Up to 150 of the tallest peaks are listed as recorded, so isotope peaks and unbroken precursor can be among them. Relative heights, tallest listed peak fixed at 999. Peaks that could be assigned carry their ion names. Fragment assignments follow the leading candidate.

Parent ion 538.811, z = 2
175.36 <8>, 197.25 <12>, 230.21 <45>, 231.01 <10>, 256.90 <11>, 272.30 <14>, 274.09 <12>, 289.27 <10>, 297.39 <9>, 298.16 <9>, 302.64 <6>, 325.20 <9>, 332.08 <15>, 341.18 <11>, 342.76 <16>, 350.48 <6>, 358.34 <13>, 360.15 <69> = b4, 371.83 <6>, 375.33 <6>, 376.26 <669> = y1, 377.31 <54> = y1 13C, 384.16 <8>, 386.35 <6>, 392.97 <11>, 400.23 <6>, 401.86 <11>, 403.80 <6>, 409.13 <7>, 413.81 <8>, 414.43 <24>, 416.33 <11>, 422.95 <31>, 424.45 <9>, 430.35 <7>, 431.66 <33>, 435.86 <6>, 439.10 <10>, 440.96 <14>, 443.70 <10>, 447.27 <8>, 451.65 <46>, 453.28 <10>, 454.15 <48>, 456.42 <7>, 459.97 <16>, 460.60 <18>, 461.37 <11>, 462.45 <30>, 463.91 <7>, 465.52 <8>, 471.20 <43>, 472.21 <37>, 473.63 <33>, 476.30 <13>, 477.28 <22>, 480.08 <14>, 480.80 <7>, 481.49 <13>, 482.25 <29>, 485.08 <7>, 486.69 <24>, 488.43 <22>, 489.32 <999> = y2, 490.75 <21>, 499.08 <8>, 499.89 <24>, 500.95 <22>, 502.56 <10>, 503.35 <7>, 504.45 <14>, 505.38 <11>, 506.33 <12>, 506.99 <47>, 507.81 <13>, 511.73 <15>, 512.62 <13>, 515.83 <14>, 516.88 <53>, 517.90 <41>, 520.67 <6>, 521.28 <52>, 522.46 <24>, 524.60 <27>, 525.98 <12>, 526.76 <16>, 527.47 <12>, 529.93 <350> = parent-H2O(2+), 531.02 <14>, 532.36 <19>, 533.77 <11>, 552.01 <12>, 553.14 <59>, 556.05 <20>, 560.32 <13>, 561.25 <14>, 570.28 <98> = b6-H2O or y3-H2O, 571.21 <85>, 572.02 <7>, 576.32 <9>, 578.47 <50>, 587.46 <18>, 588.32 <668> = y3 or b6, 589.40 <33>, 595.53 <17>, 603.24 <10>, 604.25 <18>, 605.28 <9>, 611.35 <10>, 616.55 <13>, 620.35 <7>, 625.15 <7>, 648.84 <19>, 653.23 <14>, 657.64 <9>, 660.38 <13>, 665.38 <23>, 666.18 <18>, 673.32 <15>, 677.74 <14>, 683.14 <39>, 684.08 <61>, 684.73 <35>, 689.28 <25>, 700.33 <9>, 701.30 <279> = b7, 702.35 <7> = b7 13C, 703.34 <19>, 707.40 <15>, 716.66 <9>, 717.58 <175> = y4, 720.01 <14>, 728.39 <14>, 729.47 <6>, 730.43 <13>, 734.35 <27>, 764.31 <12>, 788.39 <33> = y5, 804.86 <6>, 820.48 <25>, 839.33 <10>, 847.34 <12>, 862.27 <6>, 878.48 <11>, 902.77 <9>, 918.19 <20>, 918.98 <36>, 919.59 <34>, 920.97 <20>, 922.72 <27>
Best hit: SSNAEVIK[+229.1629]
Match probability: 99%
Formula: C43[13C]4H82N11[15N]O16; Calculated mass: 1075.6076 Da; Share of listed intensity explained: 58%; Backbone bonds with an ion: 4 of 7; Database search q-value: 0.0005; Neutral mass: 1075.607 Da

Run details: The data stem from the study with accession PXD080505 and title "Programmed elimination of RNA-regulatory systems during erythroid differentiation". Species listed for the study: Homo sapiens and Mus musculus. The sample: material: sorted blood reticulocytes; method: TMT multiplexed, SPS-MS3 with FAIMS; fraction: BPRP fraction 05. Peptides were produced with trypsin as the protease. Fragmentation: CID. Fragment m/z values are accurate only to about 0.5.